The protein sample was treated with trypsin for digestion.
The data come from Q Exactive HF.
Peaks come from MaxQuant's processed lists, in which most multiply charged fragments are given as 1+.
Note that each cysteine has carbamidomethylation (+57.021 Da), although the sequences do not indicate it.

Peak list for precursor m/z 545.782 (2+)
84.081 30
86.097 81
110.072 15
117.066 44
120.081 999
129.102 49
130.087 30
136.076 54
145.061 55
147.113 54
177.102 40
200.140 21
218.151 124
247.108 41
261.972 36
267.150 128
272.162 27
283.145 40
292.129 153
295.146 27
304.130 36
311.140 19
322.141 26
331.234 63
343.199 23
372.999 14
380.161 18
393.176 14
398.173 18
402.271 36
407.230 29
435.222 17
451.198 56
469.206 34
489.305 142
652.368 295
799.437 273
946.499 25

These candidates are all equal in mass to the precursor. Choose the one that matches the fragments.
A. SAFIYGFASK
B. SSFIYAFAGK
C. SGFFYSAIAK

Final answer: C, SGFFYSAIAK.

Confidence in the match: 0.99
Explained peaks:
147.113	y1
218.151	y2
331.234	y3
402.271	y4
489.305	y5
652.368	y6
799.437	y7
946.499	y8
145.061	b2
292.129	b3
129.102	y1-H2O
130.087	y1-NH3
200.140	y2-H2O
117.066	a2
267.150	FF-CO internal
272.162	SAI internal
283.145	FY-CO internal
295.146	FF internal
304.130	YSA-H2O internal
311.140	FY internal
322.141	YSA internal
343.199	SAIA internal
380.161	FYS-H2O internal
398.173	FYS internal
435.222	YSAI internal
469.206	FYSA internal
84.081	immonium K-NH3
86.097	immonium L/I
120.081	immonium F
136.076	immonium Y